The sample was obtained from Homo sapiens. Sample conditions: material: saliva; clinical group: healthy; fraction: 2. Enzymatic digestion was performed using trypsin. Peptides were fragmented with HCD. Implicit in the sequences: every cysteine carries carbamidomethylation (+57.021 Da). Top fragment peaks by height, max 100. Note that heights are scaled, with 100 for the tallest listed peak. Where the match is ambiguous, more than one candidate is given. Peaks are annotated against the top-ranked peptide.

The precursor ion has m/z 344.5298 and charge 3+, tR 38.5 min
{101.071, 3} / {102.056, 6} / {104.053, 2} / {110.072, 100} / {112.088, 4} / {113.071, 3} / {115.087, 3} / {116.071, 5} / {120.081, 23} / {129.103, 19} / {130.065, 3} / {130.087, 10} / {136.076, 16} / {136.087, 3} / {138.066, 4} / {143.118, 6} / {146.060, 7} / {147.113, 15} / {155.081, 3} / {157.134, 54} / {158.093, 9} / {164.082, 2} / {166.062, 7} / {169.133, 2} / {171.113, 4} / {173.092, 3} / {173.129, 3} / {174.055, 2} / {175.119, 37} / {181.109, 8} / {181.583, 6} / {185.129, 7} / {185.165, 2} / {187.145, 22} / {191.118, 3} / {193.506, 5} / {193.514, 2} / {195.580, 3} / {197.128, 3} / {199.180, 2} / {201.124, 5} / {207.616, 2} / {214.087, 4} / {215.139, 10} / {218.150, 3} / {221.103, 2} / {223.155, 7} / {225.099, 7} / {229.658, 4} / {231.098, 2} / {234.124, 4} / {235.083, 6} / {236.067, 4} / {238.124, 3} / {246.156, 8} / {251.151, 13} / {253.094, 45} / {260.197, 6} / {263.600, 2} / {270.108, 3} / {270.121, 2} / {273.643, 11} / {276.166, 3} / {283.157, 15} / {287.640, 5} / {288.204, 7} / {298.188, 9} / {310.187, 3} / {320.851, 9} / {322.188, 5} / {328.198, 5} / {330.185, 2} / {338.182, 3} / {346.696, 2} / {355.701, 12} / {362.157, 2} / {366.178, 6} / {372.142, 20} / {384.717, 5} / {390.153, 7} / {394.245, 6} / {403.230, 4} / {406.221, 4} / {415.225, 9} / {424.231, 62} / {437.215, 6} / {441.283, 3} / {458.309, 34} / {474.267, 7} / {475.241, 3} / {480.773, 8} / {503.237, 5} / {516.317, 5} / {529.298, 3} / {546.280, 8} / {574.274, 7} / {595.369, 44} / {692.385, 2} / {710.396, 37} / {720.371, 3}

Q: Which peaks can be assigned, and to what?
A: y1 +R 175.119, y2 +L 288.204, y4 +LG 458.309, y4²⁺ 229.658, y5 +H 595.369, y5²⁺ 298.188, y6 +D 710.396, y6²⁺ 355.701, y7²⁺ +H 424.231, y7³⁺ 283.157, y8²⁺ +L 480.773, y8³⁺ 320.851, b2 +AL 185.129, b3 +H 322.188, b4 +D 437.215, b5 +H 574.274, b5²⁺ 287.640, y1-NH3 158.093, y3-NH3 328.198, y4-NH3 441.283, y6-H2O 692.385, y6-H2O²⁺ 346.696, y7-H2O²⁺ 415.225, a2 157.134, a5 546.280, LG-CO internal 143.118, LG internal 171.113, LH-CO internal 223.155, HD-CO internal 225.099, LH internal 251.151, HD internal 253.094, LHD internal 366.178, HDH internal 390.153, LHDH internal 503.237, immonium H 110.072, immonium R-NH3 112.088

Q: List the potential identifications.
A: ALHDHLGLR
Conf.: 99%